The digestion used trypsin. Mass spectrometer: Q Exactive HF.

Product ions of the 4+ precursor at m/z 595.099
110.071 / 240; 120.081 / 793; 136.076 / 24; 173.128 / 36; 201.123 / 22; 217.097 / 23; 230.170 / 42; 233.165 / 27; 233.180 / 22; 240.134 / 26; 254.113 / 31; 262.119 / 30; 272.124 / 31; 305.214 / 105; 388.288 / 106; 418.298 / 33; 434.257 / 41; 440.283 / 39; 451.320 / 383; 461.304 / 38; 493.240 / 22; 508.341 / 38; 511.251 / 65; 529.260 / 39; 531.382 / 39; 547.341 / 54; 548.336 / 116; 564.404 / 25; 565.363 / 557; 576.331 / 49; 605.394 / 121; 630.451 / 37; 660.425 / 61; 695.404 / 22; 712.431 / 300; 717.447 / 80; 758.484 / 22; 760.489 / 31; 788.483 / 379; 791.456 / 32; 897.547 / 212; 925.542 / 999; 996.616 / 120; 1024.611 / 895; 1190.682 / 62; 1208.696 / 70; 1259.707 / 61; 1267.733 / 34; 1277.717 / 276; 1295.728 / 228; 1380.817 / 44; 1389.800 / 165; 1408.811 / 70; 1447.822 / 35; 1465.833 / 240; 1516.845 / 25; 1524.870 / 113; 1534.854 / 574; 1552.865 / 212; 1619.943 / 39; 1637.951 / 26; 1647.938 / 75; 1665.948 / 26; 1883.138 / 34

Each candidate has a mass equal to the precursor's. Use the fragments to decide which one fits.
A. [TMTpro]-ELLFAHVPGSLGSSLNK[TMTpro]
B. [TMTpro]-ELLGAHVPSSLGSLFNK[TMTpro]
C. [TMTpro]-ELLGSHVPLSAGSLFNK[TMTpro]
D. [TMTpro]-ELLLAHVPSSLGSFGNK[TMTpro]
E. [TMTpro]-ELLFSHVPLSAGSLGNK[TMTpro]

B: [TMTpro]-ELLGAHVPSSLGSLFNK[TMTpro].

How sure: high, 99%
Peaks accounted for: Imm-H 110.071 | Imm-F 120.081 | int SL-28 173.128 | int SL 201.123 | int PSS-18 254.113 | int FN 262.119 | int PSS 272.124 | whole tag 305.214 | b1 434.257 | y1 451.320 | int PSSLGS 529.260 | b2 547.341 | y2-17 548.336 | y2 565.363 | b3 660.425 | y3-17 695.404 | y3 712.431 | b4 717.447 | a5 760.489 | b5 788.483 | a6 897.547 | b6 925.542 | a7 996.616 | b7 1024.611 | b9-18 1190.682 | b9 1208.696 | a10 1267.733 | b10-18 1277.717 | b10 1295.728 | a11 1380.817 | b11 1408.811 | b12-18 1447.822 | b12 1465.833 | a13 1524.870 | b13-18 1534.854 | b13 1552.865 | a14 1637.951 | b14-18 1647.938 | b14 1665.948